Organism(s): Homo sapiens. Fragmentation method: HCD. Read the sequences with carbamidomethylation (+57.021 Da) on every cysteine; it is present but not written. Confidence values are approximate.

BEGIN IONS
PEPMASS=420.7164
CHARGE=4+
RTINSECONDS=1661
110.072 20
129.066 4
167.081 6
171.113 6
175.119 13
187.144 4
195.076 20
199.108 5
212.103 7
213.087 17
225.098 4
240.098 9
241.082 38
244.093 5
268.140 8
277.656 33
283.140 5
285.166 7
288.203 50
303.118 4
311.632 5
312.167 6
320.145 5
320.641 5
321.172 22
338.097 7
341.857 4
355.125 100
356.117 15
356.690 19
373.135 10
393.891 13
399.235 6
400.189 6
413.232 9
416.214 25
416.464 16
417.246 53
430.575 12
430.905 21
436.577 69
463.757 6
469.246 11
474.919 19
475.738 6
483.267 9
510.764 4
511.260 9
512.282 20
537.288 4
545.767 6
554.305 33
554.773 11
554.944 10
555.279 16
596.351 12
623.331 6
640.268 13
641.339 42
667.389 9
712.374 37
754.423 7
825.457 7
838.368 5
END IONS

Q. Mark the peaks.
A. y1 +R (175.119); y2 +L (288.203); y3 +E (417.246); y4 +H (554.305); y4(2+) (277.656); y5 +S (641.339); y5(2+) (321.172); y6 +A (712.374); y6(2+) (356.690); y7 +I (825.457); y7(2+) (413.232); y8(2+) +T (463.757); y9(2+) +P (512.282); y9(3+) (341.857); y10(3+) +R (393.891); y11(3+) +Q (436.577); y12(3+) +D (474.919); b3 +QED (373.135); y3-H2O (399.235); y5-H2O (623.331); y5-H2O(2+) (312.167); b2-H2O (240.098); b2-NH3 (241.082); b3-H2O (355.125); b5-NH3 (640.268); b5-H2O(2+) (320.145); b5-NH3(2+) (320.641); b7-NH3 (838.368); b8-H2O(2+) (475.738); b9-H2O(2+) (511.260); b10-H2O(2+) (554.773); p-H2O(4+) (416.214); p-NH3(4+) (416.464); internal PT-CO (171.113); internal PT (199.108); internal SH (225.098); internal DQ (244.093); internal QR (285.166); internal QRPT (483.267); Imm-H (110.072)

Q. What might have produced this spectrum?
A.
  QEDQRPTIASHELR, 99%

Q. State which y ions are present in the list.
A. y1, y2, y3, y4, y5, y6, y7, y8, y9, y10, y11 and y12.

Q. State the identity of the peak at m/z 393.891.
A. The peak at m/z 393.891 is y10(3+): the last 10 residues (RPTIASHELR), charge 3+.

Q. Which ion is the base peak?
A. Peak m/z 355.125 -> b3-H2O: the first 3 residues (QED), charge 1+ after loss of water.